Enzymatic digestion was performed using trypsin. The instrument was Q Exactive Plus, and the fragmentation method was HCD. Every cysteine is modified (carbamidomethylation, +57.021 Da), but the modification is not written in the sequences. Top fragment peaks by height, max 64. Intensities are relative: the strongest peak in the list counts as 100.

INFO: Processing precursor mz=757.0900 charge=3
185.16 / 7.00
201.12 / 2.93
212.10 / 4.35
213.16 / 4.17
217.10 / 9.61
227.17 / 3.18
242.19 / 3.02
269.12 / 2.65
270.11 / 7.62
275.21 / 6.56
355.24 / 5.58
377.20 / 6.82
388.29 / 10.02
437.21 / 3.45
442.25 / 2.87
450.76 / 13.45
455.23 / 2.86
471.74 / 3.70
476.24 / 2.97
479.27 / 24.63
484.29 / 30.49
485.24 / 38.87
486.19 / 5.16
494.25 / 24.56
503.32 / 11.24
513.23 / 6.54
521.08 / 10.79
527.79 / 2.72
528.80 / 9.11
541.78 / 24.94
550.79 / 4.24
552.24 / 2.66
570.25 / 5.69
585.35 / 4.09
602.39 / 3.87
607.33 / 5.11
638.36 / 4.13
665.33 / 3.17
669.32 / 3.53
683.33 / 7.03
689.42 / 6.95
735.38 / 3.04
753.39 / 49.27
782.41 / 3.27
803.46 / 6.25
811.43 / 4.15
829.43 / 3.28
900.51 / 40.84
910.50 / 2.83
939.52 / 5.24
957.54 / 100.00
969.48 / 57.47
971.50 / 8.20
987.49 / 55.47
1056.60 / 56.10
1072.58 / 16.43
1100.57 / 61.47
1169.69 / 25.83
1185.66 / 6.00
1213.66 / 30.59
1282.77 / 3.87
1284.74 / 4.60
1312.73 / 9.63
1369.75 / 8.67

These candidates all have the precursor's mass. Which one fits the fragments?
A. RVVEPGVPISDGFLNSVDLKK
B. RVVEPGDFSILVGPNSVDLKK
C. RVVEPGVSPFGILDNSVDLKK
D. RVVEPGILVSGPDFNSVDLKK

The answer is RVVEPGDFSILVGPNSVDLKK, option B. b and y ions with a match: 9 for A, 28 for B, 9 for C and 9 for D.

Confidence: confident, 99%
Peak annotations: 185.16 is internal LV-CO; 201.12 is internal SI; 212.10 is internal PN; 213.16 is internal LV; 227.17 is internal IL; 242.19 is internal LK; 269.12 is internal GPN; 270.11 is internal PGD; 275.21 is y2; 355.24 is b3; 377.20 is b7++; 388.29 is y3; 442.25 is y8-NH3++; 450.76 is y8++; 479.27 is y9++; 484.29 is b4; 485.24 is b9-H2O++; 494.25 is b9++; 503.32 is y4; 513.23 is internal PNSVD; 528.80 is y10++; 541.78 is b10-H2O++; 550.79 is b10++; 585.35 is y11++; 602.39 is y5; 607.33 is b11++; 638.36 is b6; 689.42 is y6; 735.38 is b7-H2O; 753.39 is b7; 782.41 is b15-NH3++; 803.46 is y7; 900.51 is y8; 939.52 is y9-H2O; 957.54 is y9; 969.48 is b9-H2O; 987.49 is b9; 1056.60 is y10; 1072.58 is a10; 1100.57 is b10; 1169.69 is y11; 1185.66 is a11; 1213.66 is b11; 1282.77 is y12; 1284.74 is a12; 1312.73 is b12; 1369.75 is b13